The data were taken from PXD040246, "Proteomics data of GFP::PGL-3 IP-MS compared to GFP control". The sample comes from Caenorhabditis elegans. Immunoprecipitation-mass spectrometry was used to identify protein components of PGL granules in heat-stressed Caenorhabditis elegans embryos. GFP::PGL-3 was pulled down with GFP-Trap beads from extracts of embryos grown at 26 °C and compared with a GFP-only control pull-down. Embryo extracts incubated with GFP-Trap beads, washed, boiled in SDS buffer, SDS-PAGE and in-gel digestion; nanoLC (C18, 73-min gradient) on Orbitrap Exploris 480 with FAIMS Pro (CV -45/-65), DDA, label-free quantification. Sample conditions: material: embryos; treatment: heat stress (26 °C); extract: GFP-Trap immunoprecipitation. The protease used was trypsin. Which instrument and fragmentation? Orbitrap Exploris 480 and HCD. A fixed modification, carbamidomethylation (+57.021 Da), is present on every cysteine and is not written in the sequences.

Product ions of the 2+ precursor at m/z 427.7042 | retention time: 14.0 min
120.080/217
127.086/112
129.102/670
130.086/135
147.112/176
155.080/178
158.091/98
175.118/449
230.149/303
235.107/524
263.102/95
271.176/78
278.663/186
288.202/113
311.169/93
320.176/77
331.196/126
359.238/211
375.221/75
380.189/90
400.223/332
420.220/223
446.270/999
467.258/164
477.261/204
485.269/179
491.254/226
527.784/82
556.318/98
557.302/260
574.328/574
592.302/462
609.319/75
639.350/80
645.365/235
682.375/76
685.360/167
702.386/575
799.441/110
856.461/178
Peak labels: 175.118 y1 | 420.220 y4 | 491.254 y5 | 592.302 y6 | 263.102 b2 | 158.091 y1-NH3 | 235.107 a2 | 120.080 Imm-F
Proposed peptide: DFTATSGR
Confidence: 95%
Chemical formula: C35H55N11O14; Calculated monoisotopic mass: 853.3930 Da; Mass error: +1.0 ppm; Backbone bonds with an ion: 4 of 7; Taxon: Caenorhabditis elegans; Order not shown by the fragments: D1-F2, T5-G7